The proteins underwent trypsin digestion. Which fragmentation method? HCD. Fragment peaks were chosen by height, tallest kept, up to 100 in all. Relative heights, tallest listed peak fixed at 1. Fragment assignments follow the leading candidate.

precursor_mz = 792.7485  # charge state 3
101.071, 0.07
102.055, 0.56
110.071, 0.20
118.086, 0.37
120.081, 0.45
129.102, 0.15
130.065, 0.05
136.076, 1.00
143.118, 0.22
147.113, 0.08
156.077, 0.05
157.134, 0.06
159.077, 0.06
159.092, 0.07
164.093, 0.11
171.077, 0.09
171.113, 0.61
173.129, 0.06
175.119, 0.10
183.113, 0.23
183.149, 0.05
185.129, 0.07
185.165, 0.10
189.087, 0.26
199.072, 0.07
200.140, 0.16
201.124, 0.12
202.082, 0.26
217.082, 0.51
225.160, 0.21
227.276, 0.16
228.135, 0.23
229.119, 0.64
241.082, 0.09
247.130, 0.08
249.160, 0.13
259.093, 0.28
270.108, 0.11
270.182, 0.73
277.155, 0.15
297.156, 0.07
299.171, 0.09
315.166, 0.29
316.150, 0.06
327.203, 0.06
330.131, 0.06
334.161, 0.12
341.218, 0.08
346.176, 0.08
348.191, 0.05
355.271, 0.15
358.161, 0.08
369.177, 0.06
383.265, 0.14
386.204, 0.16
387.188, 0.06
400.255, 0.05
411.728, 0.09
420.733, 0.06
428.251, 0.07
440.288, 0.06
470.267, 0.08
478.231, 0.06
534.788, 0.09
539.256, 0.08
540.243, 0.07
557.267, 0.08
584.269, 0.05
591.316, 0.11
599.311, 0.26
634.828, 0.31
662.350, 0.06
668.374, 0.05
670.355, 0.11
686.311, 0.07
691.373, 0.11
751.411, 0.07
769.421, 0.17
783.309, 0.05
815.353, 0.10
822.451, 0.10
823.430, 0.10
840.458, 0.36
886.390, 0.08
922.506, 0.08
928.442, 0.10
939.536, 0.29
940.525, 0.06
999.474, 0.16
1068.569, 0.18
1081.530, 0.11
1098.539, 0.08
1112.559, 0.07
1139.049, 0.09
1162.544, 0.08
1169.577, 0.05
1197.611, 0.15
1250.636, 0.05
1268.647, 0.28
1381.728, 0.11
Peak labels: y1 at 118.086 | y2 at 247.130 | y3 at 334.161 | b2 at 171.113 | b3 at 270.182 | b4 at 383.265 | b5 at 440.288 | b8 at 668.374 | b9 at 769.421 | b10 at 840.458 | b12 at 1068.569 | b13 at 1197.611 | b14 at 1268.647 | b15 at 1381.728 | y2-18 at 229.119 | y3-18 at 316.150 | y4-18 at 387.188 | b9-18 at 751.411 | b10-18 at 822.451 | b10-17 at 823.430 | b11-17 at 922.506 | b14-18 at 1250.636 | a2 at 143.118 | a4 at 355.271 | IGG internal at 228.135 | LSN-18 internal at 297.156 | NIA internal at 299.171 | LSN internal at 315.166 | VIGG internal at 327.203 | EEA internal at 330.131 | AVIG internal at 341.218 | ALY internal at 348.191 | VEE internal at 358.161 | NTAV internal at 386.204 | LSNI internal at 428.251 | YLSN internal at 478.231 | imm(E) at 102.055 | imm(Y) at 136.076
Shortlist: {"VAVIGGGNTAVEEALYLSNIASEV": "confident"}
Precursor error: +0.7 ppm
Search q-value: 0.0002
Observed mass: 2375.224 Da
Specificity: one end was not made by the enzyme
Stretches of unproven order: V1-A2, G6-N8, V11-E12, Y16-A21